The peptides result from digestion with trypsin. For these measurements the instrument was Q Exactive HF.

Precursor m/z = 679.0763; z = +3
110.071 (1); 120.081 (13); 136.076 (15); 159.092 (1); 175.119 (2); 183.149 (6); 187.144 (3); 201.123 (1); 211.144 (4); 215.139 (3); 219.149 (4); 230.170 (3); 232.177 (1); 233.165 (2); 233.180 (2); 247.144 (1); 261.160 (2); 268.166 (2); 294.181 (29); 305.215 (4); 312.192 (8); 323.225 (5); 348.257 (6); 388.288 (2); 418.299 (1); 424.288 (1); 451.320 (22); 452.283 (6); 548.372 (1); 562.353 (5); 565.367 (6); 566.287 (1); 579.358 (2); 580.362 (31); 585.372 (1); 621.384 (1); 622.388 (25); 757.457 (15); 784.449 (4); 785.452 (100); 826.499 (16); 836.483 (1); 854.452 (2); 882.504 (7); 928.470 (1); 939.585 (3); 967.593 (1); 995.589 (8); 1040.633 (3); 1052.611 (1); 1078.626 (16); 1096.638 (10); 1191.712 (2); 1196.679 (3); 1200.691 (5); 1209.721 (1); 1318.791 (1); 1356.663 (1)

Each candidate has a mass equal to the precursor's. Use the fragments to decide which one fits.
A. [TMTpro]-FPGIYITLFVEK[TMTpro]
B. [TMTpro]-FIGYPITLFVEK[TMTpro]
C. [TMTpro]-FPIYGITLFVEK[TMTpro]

B. Ion matches (b and y): 10 for A, 13 for B and 10 for C.

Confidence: near certain, 99%
What each peak is: imm F 120.081, imm Y 136.076, internal-PI-28 183.149, internal-IT-28 187.144, internal-PI 211.144, internal-IT 215.139, internal-FV-28 219.149, internal-LF-28 233.165, internal-FV 247.144, internal-LF 261.160, internal-PIT-18 294.181, intact tag 305.215, internal-PIT 312.192, a1 424.288, y1 451.320, b1 452.283, y2-18 562.353, b2 565.367, y2 580.362, b3 622.388, a4 757.457, b4 785.452, y4 826.499, b5 882.504, y5 939.585, a6 967.593, b6 995.589, y6 1040.633, b7-18 1078.626, b7 1096.638, b8-18 1191.712, b8 1209.721